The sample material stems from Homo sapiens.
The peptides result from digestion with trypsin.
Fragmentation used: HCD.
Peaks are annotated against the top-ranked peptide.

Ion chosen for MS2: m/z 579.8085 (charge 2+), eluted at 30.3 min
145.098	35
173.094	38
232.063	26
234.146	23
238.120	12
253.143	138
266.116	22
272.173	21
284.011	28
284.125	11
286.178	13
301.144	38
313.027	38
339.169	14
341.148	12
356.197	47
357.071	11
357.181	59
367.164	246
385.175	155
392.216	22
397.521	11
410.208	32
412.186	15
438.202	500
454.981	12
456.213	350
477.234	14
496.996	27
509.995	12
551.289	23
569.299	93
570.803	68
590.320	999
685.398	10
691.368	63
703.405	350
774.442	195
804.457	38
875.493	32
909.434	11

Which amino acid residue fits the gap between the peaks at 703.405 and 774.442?
The residue mass of alanine (A) is 71.037, which matches the gap of 71.037.

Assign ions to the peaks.
y2 +SK: 234.146
y4 +GT: 392.216
y6 +PT: 590.320
y7 +L: 703.405
y8 +A: 774.442
y9 +T: 875.493
b3 +[Gln->pyro-Glu]-QTA: 284.125
b4 +T: 385.175
b5 +A: 456.213
b6 +L: 569.299
y7-H2O: 685.398
b3-H2O: 266.116
b4-H2O: 367.164
b5-H2O: 438.202
b6-H2O: 551.289
a4: 357.181
parent-H2O++: 570.803
int TA-CO: 145.098
int TA: 173.094
int TAL: 286.178

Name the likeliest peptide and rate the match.
[Gln->pyro-Glu]-QTATALPTGTSK
ID confidence: almost certain, 99%

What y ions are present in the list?
y2, y4, y6, y7, y8 and y9.

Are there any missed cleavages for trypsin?
Zero missed sites.

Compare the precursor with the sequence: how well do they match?
Calculated m/z 579.8037 implies an error of +8.3 ppm.